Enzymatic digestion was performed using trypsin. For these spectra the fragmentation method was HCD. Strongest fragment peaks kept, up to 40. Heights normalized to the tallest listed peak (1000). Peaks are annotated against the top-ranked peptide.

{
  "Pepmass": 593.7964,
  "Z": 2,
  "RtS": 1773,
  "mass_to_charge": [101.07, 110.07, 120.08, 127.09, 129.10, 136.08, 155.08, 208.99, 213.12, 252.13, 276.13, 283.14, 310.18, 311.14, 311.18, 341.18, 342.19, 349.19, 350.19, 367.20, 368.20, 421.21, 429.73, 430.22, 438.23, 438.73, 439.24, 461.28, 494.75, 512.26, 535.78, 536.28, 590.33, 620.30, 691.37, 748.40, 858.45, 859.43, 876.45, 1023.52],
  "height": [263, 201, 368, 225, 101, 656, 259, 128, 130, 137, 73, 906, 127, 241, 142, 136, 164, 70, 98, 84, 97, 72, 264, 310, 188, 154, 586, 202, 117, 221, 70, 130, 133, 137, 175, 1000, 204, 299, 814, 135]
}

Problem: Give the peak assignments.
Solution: Imm-Q (101.07), Imm-F (120.08), y1-H2O (129.10), Imm-Y (136.08), FQ internal (276.13), a2 (283.14), b2 (311.14), y8-H2O++ (429.73), y8-NH3++ (430.22), y8++ (438.73), y4 (461.28), y9++ (512.26), y5 (590.33), y6 (691.37), y7 (748.40), y8-H2O (858.45), y8-NH3 (859.43), y8 (876.45), y9 (1023.52)

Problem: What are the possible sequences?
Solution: YFQGTEGTRK (prob. 99%)

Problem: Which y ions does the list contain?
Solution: y4, y5, y6, y7, y8 and y9.

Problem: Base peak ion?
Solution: The peak at m/z 748.40 comes from y7, that is, the last 7 residues (GTEGTRK), charge 1+.